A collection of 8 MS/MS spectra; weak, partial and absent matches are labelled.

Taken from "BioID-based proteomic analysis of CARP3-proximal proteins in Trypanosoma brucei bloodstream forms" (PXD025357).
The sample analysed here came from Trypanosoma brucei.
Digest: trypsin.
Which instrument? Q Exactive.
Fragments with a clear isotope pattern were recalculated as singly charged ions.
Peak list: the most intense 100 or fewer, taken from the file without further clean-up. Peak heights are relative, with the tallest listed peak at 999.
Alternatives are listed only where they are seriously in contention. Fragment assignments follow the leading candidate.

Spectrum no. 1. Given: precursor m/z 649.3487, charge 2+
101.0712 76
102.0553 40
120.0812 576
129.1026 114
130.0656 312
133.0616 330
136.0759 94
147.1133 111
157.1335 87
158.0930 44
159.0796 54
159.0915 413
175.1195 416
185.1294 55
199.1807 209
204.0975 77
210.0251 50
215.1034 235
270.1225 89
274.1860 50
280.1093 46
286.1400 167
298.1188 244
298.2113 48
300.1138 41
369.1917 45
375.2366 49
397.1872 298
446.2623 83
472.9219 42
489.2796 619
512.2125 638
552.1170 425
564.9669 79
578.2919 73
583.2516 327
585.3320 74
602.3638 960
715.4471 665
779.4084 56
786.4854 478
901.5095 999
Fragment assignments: 175.1195 y1 +R, 274.1860 y2 +V, 375.2366 y3 +T, 489.2796 y4 +N, 602.3638 y5 +L, 715.4471 y6 +L, 786.4854 y7 +A, 901.5095 y8 +D, 298.1188 b2 +[Gln->pyro-Glu]-QW, 397.1872 b3 +V, 512.2125 b4 +D, 583.2516 b5 +A, 158.0930 y1-NH3, 585.3320 y5-NH3, 280.1093 b2-H2O, 270.1225 a2, 369.1917 a3, 157.1335 internal-AL-CO, 185.1294 internal-AL, 215.1034 internal-VD, 286.1400 internal-VDA, 298.2113 internal-ALL, 101.0712 immonium Q, 159.0915 immonium W
Suggested sequence: [Gln->pyro-Glu]-QWVDALLNTVR
How sure: 99%
Matched intensity: 72%; From protein: PH domain-containing protein (Tb11.01.4480, Q382R7)

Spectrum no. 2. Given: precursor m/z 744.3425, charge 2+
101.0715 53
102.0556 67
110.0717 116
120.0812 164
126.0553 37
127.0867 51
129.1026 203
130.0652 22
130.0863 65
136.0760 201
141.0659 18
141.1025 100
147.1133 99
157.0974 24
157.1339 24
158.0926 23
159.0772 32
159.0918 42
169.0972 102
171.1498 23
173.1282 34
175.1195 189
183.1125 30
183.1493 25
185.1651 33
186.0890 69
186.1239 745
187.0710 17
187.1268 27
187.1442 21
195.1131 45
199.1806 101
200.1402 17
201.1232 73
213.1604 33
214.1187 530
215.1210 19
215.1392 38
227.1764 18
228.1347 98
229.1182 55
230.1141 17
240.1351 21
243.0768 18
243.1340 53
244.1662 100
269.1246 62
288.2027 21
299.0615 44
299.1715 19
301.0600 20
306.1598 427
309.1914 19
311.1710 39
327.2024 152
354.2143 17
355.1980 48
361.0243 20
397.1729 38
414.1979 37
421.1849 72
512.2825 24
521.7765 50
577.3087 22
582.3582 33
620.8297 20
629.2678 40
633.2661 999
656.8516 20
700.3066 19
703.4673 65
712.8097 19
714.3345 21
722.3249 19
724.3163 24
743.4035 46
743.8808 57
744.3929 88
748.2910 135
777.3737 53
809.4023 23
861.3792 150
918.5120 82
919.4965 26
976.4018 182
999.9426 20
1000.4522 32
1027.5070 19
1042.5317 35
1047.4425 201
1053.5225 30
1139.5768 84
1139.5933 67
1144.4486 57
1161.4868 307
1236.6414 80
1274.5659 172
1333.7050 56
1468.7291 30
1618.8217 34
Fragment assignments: 175.1195 y1 +R, 306.1598 y2 +M, 421.1849 y3 +D, 633.2661 y5 +PD, 748.2910 y6 +D, 861.3792 y7 +I, 976.4018 y8 +D, 1047.4425 y9 +A, 1161.4868 y10 +N, 1274.5659 y11 +L, 214.1187 b2 +NV, 327.2024 b3 +L, 512.2825 b5 +NA, 158.0926 y1-NH3, 1144.4486 y10-NH3, 629.2678 y11-NH3++, 309.1914 b3-H2O, 186.1239 a2, 159.0772 internal-AD-CO, 185.1651 internal-VL-CO, 186.0890 internal-NA, 187.0710 internal-AD, 200.1402 internal-LN-CO, 201.1232 internal-DI-CO, 213.1604 internal-VL, 228.1347 internal-LN, 229.1182 internal-DI, 299.1715 internal-LNA, 414.1979 internal-LNAD, 187.1268 a2 isotope, 215.1210 b2 isotope
Suggested sequence: NVLNADIDPDDMR
How sure: 99%
Matched intensity: 59%

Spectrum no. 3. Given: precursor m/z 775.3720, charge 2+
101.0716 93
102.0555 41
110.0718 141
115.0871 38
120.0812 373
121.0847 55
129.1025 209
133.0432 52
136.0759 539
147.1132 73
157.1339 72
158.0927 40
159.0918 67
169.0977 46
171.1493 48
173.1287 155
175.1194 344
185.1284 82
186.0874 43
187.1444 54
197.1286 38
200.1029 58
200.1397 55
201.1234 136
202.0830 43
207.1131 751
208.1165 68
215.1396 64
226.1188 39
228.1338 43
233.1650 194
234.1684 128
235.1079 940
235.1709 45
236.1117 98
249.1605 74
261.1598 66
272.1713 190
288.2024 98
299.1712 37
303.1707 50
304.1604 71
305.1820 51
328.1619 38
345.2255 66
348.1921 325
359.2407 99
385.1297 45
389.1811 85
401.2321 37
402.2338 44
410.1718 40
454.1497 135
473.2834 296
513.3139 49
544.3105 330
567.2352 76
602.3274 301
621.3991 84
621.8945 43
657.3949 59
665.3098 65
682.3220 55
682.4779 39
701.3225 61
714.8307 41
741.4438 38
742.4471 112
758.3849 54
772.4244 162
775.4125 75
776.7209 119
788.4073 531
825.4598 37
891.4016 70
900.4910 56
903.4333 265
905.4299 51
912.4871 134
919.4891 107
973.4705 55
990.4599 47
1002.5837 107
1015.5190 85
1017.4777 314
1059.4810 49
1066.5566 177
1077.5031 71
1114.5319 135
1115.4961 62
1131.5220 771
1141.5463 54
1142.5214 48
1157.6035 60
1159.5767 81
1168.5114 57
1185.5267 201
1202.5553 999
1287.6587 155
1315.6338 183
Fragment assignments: 175.1194 y1 +R, 288.2024 y2 +L, 359.2407 y3 +A, 473.2834 y4 +N, 602.3274 y5 +E, 788.4073 y6 +W, 903.4333 y7 +D, 1017.4777 y8 +N, 1131.5220 y9 +N, 1202.5553 y10 +A, 1315.6338 y11 +I, 235.1079 b2 +AY, 348.1921 b3 +I, 158.0927 y1-NH3, 1185.5267 y10-NH3, 207.1131 a2, 157.1339 internal-IA-CO, 185.1284 internal-IA, 186.0874 internal-AN, 299.1712 internal-IAN, 102.0555 immonium E, 136.0759 immonium Y, 159.0918 immonium W, 208.1165 a2 isotope, 236.1117 b2 isotope
Suggested sequence: AYIANNDWENALR
How sure: 99%
Matched intensity: 54%

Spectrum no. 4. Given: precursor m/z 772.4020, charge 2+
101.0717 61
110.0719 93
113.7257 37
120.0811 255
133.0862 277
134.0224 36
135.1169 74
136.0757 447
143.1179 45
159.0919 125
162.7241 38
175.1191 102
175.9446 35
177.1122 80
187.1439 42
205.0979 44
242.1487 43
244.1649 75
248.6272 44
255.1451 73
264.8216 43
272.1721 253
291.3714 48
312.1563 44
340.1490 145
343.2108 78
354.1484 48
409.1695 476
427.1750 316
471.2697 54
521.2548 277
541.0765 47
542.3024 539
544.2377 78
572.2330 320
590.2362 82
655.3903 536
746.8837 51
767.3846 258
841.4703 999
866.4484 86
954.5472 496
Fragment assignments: 175.1191 y1 +R, 272.1721 y2 +P, 343.2108 y3 +A, 471.2697 y4 +Q, 542.3024 y5 +A, 655.3903 y6 +I, 841.4703 y7 +W, 954.5472 y8 +L, 340.1490 b3 +[Gln->pyro-Glu]-QDI, 427.1750 b4 +S, 590.2362 b5 +Y, 255.1451 y2-NH3, 409.1695 b4-H2O, 572.2330 b5-H2O, 312.1563 a3, 101.0717 immonium Q, 136.0757 immonium Y, 159.0919 immonium W
Suggested sequence: [Gln->pyro-Glu]-QDISYLWIAQAPR
How sure: 99%
Matched intensity: 71%; From protein: Ribosome biogenesis protein, putative (Tb10.61.1990, Q388D6)

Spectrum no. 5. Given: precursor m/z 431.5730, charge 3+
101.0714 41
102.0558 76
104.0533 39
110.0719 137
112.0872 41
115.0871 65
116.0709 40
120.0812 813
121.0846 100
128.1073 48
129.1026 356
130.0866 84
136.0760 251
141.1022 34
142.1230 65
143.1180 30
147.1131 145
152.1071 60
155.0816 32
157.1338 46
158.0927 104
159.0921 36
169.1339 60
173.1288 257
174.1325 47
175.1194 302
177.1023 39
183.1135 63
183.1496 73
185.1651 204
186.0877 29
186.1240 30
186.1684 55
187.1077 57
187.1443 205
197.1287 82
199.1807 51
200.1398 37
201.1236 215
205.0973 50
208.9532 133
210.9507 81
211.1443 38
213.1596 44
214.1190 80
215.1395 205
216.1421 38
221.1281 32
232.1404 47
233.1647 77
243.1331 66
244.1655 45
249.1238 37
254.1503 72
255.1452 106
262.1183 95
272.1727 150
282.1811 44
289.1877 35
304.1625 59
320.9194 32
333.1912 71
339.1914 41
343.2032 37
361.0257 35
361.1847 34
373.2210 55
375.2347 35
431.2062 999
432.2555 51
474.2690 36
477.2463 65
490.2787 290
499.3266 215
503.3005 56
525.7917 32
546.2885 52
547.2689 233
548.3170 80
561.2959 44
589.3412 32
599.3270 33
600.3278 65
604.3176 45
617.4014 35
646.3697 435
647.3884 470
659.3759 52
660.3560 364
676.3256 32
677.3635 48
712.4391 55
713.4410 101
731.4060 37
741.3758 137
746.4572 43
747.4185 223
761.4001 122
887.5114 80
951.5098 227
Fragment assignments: 147.1131 y1 +K, 244.1655 y2 +P, 604.3176 y5 +VM[Oxidation]N, 741.3758 y6 +H, 951.5098 y8 +PL, 525.7917 y9++ +V, 243.1331 b2 +IE, 129.1026 y1-H2O, 130.0866 y1-NH3, 887.5114 y8-CH4SO, 215.1395 a2, 102.0558 immonium E, 104.0533 immonium M, 110.0719 immonium H, 216.1421 a2 isotope
Suggested sequence: IEVPLHVM[Oxidation]NPK
How sure: 90%
Matched intensity: 15%; From protein: Cytoplasmic dynein 2 heavy chain 1 (Tb11.02.0030, Q386R7)

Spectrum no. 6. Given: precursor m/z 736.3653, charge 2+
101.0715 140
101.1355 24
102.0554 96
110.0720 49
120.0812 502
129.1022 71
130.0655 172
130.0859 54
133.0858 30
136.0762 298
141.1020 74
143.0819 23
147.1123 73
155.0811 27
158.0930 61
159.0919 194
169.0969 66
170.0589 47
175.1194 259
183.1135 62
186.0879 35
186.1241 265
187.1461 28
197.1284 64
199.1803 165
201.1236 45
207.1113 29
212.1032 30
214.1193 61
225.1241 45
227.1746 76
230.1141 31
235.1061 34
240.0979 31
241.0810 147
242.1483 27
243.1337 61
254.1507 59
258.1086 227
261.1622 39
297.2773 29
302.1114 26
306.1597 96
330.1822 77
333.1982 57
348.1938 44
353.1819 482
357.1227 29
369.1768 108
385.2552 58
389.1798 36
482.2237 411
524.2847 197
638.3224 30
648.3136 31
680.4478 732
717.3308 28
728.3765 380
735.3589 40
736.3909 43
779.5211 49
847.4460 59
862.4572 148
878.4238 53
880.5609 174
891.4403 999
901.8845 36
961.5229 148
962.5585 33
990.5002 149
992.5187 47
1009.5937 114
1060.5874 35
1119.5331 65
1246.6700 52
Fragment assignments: 175.1194 y1 +R, 524.2847 y4 +SVY, 728.3765 y6 +GF, 891.4403 y7 +Y, 990.5002 y8 +V, 1119.5331 y9 +E, 225.1241 b2 +[Gln->pyro-Glu]-QL, 353.1819 b3 +Q, 482.2237 b4 +E, 158.0930 y1-NH3, 207.1113 b2-H2O, 197.1284 a2, 230.1141 internal-QE-CO, 235.1061 internal-FS, 240.0979 internal-QE-H2O, 242.1483 internal-LQ, 258.1086 internal-QE, 101.0715 immonium Q, 102.0554 immonium E, 120.0812 immonium F, 136.0762 immonium Y
Suggested sequence: [Gln->pyro-Glu]-QLQEVYGFSVYR
How sure: 99%
Matched intensity: 51%; From protein: Nucleoporin, putative (Tb11.03.0140, Q387F2)

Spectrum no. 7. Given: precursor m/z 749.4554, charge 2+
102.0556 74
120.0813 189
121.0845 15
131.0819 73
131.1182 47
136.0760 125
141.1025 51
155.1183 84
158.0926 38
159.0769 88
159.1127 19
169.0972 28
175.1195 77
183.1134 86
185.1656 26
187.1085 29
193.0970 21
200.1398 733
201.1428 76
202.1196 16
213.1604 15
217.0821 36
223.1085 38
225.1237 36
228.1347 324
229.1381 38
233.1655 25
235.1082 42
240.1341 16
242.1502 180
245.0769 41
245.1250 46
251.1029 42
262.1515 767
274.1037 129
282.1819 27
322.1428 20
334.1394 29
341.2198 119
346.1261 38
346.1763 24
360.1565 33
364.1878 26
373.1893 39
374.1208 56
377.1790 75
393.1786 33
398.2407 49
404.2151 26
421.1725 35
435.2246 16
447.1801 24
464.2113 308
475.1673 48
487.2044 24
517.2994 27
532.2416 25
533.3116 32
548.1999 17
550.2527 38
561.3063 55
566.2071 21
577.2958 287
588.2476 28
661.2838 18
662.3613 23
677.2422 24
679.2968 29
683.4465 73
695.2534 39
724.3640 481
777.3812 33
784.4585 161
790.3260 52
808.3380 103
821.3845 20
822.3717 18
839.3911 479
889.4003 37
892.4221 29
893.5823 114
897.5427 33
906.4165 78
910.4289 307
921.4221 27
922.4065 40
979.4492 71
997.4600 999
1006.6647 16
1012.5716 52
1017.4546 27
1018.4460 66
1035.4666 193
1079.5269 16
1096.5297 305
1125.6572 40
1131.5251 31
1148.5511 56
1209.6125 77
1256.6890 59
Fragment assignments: 683.4465 y7, 893.5823 y9 +PI, 1006.6647 y10 +L, 251.1029 b2 +SY, 364.1878 b3 +L, 346.1763 b3-H2O, 223.1085 a2, 136.0760 immonium Y
Suggested sequence: SYLQLPIPAVGLVK
How sure: 60%

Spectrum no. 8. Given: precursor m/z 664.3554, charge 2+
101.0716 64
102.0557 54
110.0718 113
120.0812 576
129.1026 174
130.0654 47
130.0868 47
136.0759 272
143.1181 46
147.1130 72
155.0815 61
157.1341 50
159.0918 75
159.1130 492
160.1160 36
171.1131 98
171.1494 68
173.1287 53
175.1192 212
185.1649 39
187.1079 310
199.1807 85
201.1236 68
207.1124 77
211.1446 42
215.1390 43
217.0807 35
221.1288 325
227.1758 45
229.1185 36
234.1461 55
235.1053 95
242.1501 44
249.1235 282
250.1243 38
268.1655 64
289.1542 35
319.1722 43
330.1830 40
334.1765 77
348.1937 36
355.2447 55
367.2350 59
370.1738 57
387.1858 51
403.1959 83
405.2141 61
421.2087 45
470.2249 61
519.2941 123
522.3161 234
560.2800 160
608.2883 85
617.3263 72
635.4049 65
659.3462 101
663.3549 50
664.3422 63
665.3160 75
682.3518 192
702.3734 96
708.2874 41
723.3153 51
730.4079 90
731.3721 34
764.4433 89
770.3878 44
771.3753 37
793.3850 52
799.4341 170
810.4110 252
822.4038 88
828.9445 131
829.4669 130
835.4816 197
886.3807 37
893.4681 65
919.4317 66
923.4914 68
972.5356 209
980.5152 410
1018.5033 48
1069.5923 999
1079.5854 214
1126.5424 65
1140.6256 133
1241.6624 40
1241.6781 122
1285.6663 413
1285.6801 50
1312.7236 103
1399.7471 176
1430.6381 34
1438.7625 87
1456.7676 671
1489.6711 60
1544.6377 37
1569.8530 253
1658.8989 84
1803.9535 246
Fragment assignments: 175.1192 y1 +R, 319.1722 y3 +SG, 519.2941 y5 +TV, 682.3518 y6 +Y, 810.4110 y7 +Q, 923.4914 y8 +L, 980.5152 y9 +G, 1079.5854 y10 +V, 249.1235 b2 +TF, 348.1937 b3 +V, 405.2141 b4 +G, 793.3850 y7-NH3, 330.1830 b3-H2O, 221.1288 a2, 101.0716 immonium Q, 120.0812 immonium F, 136.0759 immonium Y, 250.1243 b2 isotope
Suggested sequence: TFVGLQYTVSGR
How sure: 99%
Matched intensity: 26%